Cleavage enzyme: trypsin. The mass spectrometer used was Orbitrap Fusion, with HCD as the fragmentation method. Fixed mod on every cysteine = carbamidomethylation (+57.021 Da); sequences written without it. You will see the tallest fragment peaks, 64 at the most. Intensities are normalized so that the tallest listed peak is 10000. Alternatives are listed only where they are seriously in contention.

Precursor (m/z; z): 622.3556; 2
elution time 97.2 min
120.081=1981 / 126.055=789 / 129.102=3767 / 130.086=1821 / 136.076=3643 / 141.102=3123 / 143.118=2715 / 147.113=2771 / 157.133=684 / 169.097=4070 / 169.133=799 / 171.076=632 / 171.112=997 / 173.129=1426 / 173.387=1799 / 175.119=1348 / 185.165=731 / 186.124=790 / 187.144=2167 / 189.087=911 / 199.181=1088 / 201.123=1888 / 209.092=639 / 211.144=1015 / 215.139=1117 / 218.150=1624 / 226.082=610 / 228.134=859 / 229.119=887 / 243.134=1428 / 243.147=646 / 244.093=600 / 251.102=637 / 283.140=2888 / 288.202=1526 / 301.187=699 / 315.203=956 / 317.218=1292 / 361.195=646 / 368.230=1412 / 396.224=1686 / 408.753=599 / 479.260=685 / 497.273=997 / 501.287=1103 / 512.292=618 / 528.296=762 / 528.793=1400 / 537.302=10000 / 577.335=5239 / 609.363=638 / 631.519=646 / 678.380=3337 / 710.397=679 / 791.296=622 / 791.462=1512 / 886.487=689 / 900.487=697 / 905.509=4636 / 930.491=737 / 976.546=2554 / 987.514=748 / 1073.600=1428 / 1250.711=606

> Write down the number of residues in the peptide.
Residues: 12.

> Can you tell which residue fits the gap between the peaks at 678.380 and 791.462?
The spacing of 113.082 matches leucine or isoleucine (L/I), whose residue mass is 113.084.

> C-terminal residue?
Lysine, K.

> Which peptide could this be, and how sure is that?
GIPANLTPYVAK 0.99

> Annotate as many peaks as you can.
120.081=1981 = none / 126.055=789 = none / 129.102=3767 = y1-H2O / 130.086=1821 = y1-NH3 / 136.076=3643 = immonium Y / 141.102=3123 = internal PA-CO / 143.118=2715 = a2 / 147.113=2771 = y1 / 157.133=684 = none / 169.097=4070 = internal PA / 169.133=799 = none / 171.076=632 = none / 171.112=997 = b2 / 173.129=1426 = none / 173.387=1799 = none / 175.119=1348 = none / 185.165=731 = none / 186.124=790 = none / 187.144=2167 = internal LT-CO / 189.087=911 = none / 199.181=1088 = none / 201.123=1888 = y2-NH3 / 209.092=639 = none / 211.144=1015 = internal IP / 215.139=1117 = internal LT / 218.150=1624 = y2 / 226.082=610 = none / 228.134=859 = internal NL / 229.119=887 = none / 243.134=1428 = none / 243.147=646 = none / 244.093=600 = none / 251.102=637 = none / 283.140=2888 = internal PAN / 288.202=1526 = none / 301.187=699 = none / 315.203=956 = none / 317.218=1292 = y3 / 361.195=646 = none / 368.230=1412 = none / 396.224=1686 = internal IPAN / 408.753=599 = none / 479.260=685 = none / 497.273=997 = internal PANLT / 501.287=1103 = none / 512.292=618 = none / 528.296=762 = y10-H2O 2+ / 528.793=1400 = y10-NH3 2+ / 537.302=10000 = y10 2+ / 577.335=5239 = y5 / 609.363=638 = none / 631.519=646 = none / 678.380=3337 = y6 / 710.397=679 = none / 791.296=622 = none / 791.462=1512 = y7 / 886.487=689 = none / 900.487=697 = none / 905.509=4636 = y8 / 930.491=737 = none / 976.546=2554 = y9 / 987.514=748 = none / 1073.600=1428 = y10 / 1250.711=606 = none

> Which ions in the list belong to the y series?
y1, y2, y3, y5, y6, y7, y8, y9 and y10.

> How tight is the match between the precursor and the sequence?
The expected m/z is 622.3559, making the error -0.5 ppm.

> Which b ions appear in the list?
b2.